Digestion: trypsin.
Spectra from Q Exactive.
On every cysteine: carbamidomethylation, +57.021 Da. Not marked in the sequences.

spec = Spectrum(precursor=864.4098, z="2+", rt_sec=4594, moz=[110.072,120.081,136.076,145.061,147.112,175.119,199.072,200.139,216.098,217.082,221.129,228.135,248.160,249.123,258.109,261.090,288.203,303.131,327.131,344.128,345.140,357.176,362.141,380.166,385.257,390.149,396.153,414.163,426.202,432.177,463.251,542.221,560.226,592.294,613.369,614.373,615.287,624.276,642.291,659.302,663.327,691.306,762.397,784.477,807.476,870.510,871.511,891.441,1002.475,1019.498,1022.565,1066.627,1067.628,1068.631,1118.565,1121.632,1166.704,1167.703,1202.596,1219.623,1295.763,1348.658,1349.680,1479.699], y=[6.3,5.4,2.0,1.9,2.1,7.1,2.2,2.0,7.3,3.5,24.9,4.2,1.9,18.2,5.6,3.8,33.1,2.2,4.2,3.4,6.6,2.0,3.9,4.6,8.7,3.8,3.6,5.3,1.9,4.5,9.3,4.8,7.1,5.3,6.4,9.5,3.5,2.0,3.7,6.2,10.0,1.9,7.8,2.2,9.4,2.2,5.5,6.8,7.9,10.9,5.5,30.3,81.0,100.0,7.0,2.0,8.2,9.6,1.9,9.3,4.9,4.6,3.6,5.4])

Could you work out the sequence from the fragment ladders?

Precursor m/z 864.4098 at 2+ works out to 1726.805 Da neutral mass.

y ladder, read from the C-terminal end, beginning with water plus a proton (19.018):
y1 147.112: +128.094 = K
y2 248.160: +101.048 = T
y4 463.251: +215.091 = perhaps N + T, or Q + S (order unknown)
y5 592.294: +129.043 = E
y6 663.327: +71.033 = A
y7 762.397: +99.070 = V
y8 891.441: +129.044 = E
y9 1019.498: +128.057 = Q
y10 1118.565: +99.067 = V
y11 1219.623: +101.058 = T
y12 1348.658: +129.035 = E
y13 1479.699: +131.041 = M
MH+ - last y ion: 248.11 = perhaps F + T (order unknown)

b fragments, read from the N-terminus, starting with one proton (1.007):
b2 249.123: +248.116 = perhaps F + T (order unknown)
b3 380.166: +131.043 = M

Partial sequence: {248.116}METVQEVAE{215.091}TK.

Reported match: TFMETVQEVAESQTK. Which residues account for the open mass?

248.116 Da is TF, whose residues add up to 248.116.
215.091 Da is SQ, whose residues add up to 215.091.
Whole peptide: calculated 1726.808 Da, measured 1726.805.

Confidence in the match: 99%
Interpreted peaks: 120.081 -> immonium F, 147.112 -> y1, 221.129 -> a2, 248.160 -> y2, 249.123 -> b2, 327.131 -> int ESQ-H2O, 344.128 -> int MET-H2O, 345.140 -> int ESQ, 357.176 -> int VQE, 362.141 -> int MET, 380.166 -> b3, 463.251 -> y4, 592.294 -> y5, 663.327 -> y6, 691.306 -> b6-H2O, 762.397 -> y7, 891.441 -> y8, 1002.475 -> y9-NH3, 1019.498 -> y9, 1118.565 -> y10, 1202.596 -> y11-NH3, 1219.623 -> y11, 1348.658 -> y12, 1479.699 -> y13